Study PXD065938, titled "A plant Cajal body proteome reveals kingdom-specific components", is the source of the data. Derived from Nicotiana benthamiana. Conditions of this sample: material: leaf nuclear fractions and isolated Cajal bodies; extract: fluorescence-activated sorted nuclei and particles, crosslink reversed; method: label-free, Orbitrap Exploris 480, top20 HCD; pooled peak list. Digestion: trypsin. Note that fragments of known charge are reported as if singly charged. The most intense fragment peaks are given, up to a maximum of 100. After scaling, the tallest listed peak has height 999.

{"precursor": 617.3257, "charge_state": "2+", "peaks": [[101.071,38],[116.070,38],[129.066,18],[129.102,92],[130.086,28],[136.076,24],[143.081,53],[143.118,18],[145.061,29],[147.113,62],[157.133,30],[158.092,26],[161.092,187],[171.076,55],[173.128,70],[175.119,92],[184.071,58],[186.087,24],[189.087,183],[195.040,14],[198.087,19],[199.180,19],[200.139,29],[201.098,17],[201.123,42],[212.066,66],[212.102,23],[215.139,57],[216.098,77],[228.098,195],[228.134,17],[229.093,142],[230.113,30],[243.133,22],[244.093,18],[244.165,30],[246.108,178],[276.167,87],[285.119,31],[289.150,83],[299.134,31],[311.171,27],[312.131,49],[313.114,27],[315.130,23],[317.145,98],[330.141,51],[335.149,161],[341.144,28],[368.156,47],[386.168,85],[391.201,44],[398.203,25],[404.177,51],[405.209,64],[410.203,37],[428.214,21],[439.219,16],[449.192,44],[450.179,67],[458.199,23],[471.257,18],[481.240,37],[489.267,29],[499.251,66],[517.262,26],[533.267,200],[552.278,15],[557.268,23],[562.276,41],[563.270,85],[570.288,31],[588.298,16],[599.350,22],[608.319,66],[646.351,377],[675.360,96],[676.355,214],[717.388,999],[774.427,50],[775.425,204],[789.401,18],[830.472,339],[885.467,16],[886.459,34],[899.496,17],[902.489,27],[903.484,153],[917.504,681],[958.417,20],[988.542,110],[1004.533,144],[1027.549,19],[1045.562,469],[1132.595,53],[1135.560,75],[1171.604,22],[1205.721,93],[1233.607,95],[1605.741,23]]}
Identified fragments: y1 = 175.119, y2 = 276.167, y3 = 405.209, y4 = 533.267, y5 = 646.351, y6 = 717.388, y7 = 830.472, y8 = 917.504, y9 = 988.542, y10 = 1045.562, y11 = 1132.595, b2 = 189.087, b3 = 246.108, b4 = 317.145, b5 = 404.177, b6 = 517.262, b7 = 588.298, y1-NH3 = 158.092, y8-H2O = 899.496, y10-H2O = 1027.549, b2-H2O = 171.076, b3-H2O = 228.098, b4-H2O = 299.134, b5-H2O = 386.168, b6-H2O = 499.251, b7-H2O = 570.288, a2 = 161.092, a4 = 289.150, a6 = 489.267, prec-H2O^2 = 608.319, int. GA = 129.066, int. SG = 145.061, int. SI-CO = 173.128, int. SGA-H2O = 198.087, int. SI = 201.123, int. SGA = 216.098, imm(Q) = 101.071
Suggested sequence: TSGASIAIQETR (confident, 99%)
Modified residues: none
Precursor mass error: +0.6 ppm
Matched intensity: 62%
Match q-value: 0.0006